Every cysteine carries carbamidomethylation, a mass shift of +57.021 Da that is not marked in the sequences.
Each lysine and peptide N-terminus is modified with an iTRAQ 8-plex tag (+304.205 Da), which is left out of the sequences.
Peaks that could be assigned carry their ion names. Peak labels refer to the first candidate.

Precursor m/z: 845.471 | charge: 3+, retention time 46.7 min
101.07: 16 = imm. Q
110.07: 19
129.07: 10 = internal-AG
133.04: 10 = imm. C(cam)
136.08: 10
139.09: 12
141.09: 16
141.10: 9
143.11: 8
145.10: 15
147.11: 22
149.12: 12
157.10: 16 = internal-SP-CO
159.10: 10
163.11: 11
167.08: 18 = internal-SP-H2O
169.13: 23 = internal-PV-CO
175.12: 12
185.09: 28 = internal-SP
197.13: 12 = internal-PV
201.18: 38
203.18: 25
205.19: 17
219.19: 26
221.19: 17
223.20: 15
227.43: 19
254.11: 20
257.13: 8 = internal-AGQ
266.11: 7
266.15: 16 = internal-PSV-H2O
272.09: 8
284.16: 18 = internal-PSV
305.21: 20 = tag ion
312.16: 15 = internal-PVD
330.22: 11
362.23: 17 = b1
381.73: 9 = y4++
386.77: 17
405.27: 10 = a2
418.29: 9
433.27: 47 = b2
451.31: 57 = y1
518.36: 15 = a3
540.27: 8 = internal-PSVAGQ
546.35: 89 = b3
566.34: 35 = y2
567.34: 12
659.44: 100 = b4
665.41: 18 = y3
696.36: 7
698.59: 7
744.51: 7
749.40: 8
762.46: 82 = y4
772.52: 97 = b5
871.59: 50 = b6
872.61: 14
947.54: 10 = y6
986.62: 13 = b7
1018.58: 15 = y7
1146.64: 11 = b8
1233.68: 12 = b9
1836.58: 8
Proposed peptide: GAILLVN(+0.98)CSPSVAGQPVDK
Confidence: 99%
Mods: deamidation on N7
Formula: C97[13C]14H188N28[15N]2O34S
Intensity explained: 67%
Cleavages seen: 15 of 18
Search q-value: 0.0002
Measured neutral mass: 2533.391 Da

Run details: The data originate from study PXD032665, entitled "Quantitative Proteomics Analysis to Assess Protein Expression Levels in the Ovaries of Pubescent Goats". The sample comes from Capra hircus. Conditions of this sample: strain: Anhui white goat; material: ovary; itraq mix: prepubertal and pubertal ovaries. The proteins underwent trypsin digestion. Instrument = Q Exactive HF.